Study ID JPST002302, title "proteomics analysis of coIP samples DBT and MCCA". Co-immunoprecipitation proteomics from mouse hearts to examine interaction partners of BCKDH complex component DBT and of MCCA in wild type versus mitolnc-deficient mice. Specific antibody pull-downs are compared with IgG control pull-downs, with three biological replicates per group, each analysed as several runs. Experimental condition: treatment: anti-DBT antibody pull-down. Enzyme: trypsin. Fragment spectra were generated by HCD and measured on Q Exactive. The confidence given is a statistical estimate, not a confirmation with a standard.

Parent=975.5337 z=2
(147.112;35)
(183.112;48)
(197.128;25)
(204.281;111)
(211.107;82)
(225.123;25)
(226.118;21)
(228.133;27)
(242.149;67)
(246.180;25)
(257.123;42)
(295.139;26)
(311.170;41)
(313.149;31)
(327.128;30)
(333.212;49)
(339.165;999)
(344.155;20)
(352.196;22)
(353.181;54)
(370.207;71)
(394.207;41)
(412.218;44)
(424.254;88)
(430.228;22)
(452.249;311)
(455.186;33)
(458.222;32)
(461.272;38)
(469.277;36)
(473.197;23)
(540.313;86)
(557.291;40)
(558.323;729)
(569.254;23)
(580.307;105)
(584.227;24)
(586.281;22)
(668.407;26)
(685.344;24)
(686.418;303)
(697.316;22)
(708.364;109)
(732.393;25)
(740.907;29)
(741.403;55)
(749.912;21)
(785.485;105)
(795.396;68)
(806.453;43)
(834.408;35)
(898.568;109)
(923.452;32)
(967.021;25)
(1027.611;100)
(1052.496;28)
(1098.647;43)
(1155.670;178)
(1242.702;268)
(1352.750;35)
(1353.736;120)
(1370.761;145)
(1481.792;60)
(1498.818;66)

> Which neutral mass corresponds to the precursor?
Mass (neutral) 1949.053 Da, computed as (m/z − 1.00728) × 2.

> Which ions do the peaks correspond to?
147.112	y1 +K
246.180	y2 +V
333.212	y3 +S
461.272	y5 +GA
558.323	y6 +P
686.418	y7 +K
785.485	y8 +V
898.568	y9 +L
1027.611	y10 +E
1098.647	y11 +A
1155.670	y12 +G
1242.702	y13 +S
1370.761	y14 +Q
1498.818	y15 +Q
749.912	y15++
806.453	y16++ +L
211.107	b2 +[-17.0265]-QV
339.165	b3 +Q
452.249	b4 +L
580.307	b5 +Q
708.364	b6 +Q
795.396	b7 +S
923.452	b9 +GA
1052.496	b10 +E
540.313	y6-H2O
668.407	y7-H2O
1352.750	y14-H2O
1353.736	y14-NH3
1481.792	y15-NH3
740.907	y15-H2O++
741.403	y15-NH3++
834.408	b8-H2O
183.112	a2
311.170	a3
424.254	a4
967.021	prec-NH3++
226.118	internal PGA
228.133	internal VQ
242.149	internal QL
257.123	internal QQ
313.149	internal PGAS
344.155	internal QQS
370.207	internal QLQ
412.218	internal PGASV
469.277	internal VQLQ

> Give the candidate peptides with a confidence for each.
- [-17.0265]-QVQLQQSGAELVKPGASVK, almost certain, 99%

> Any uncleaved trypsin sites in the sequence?
No.

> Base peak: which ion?
The signal at m/z 339.165 is annotated b3: the first 3 residues (QVQ), charge 1+.

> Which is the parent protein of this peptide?
Immunoglobulin heavy variable 1-62-2 (Ighv1-62-2, A0A0A6YXZ4), residues 20 to 38; number of other genes with the same peptide: 3.

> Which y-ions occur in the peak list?
y1, y2, y3, y5, y6, y7, y8, y9, y10, y11, y12, y13, y14, y15 and y16.